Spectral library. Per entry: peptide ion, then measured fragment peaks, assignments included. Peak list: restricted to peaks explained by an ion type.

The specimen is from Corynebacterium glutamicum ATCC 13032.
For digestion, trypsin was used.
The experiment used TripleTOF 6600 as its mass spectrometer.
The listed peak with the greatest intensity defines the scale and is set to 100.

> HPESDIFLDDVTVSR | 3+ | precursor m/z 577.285
110.072 24 immonium H
120.081 100 immonium F
175.119 15 y1
187.109 13 internal-VS
201.124 23 internal-VT
235.120 22 b2
245.122 27 y2-NH3
346.155 26 b3-H2O
361.219 13 y3
429.160 21 internal-PESD
462.260 48 y4
548.209 44 b5-H2O
561.338 38 y5
566.219 24 b5
651.309 22 a6
676.361 37 y6
679.308 28 b6
791.389 32 y7
826.375 11 b7
Confidence: very strong, 99%

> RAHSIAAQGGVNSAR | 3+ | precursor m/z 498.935
110.072 32 immonium H
112.086 22 immonium R-NH3
158.095 22 y1-NH3
175.120 47 y1
228.144 24 b2
283.161 23 b5^2
337.207 21 a3
365.204 78 b3
430.204 28 y4-NH3
434.225 71 b4-H2O
447.233 34 y4
452.237 100 b4
537.324 49 a5
565.323 31 b5
603.320 32 y6
608.363 54 a6
636.363 42 b6
660.343 80 y7
771.370 42 y8-NH3
788.407 28 y8
859.431 27 y9
Confidence: very strong, 99%

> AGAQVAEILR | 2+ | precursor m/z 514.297
129.068 36 b2
158.094 11 y1-NH3
171.113 7 internal-VA
175.119 38 y1
200.104 26 b3
271.178 24 y2-NH3
282.146 11 internal-VAE-H2O
300.154 21 internal-VAE
401.291 24 y3
410.204 9 b5-NH3
530.328 19 y4
601.368 100 y5
700.434 81 y6
811.469 35 y7-NH3
828.503 10 y7
Confidence: very strong, 99%